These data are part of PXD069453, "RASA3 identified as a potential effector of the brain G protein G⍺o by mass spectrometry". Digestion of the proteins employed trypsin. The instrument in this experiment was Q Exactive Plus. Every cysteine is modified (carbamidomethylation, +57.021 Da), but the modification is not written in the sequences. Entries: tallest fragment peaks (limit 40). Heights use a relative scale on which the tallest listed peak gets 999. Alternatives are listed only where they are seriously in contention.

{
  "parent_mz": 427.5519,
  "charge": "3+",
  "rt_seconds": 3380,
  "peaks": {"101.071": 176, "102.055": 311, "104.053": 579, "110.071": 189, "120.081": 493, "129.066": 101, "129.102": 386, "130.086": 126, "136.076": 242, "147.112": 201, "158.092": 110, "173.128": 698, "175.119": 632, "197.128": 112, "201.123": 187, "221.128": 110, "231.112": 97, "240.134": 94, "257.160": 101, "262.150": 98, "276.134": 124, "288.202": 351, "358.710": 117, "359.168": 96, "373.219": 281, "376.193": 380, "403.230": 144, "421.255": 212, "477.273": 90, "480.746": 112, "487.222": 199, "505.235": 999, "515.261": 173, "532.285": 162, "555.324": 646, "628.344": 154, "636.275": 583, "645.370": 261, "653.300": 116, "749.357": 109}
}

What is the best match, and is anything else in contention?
{"KQFQLMENSR": "very high, 99%"}

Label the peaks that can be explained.
y(1) 175.12
y(2) 262.15
y(3) 376.19
y(4) 505.24
y(5) 636.28
y(6) 749.36
b(2) 257.16
b(4) 532.29
b(5) 645.37
y(1)-NH3 158.09
y(3)-NH3 359.17
y(4)-H2O 487.22
b(2)-NH3 240.13
b(2)-H2O++ 120.08
b(4)-NH3 515.26
b(5)-NH3 628.34
internal QF 276.13
imm(Q) 101.07
imm(E) 102.06
imm(M) 104.05

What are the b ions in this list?
b2, b4 and b5.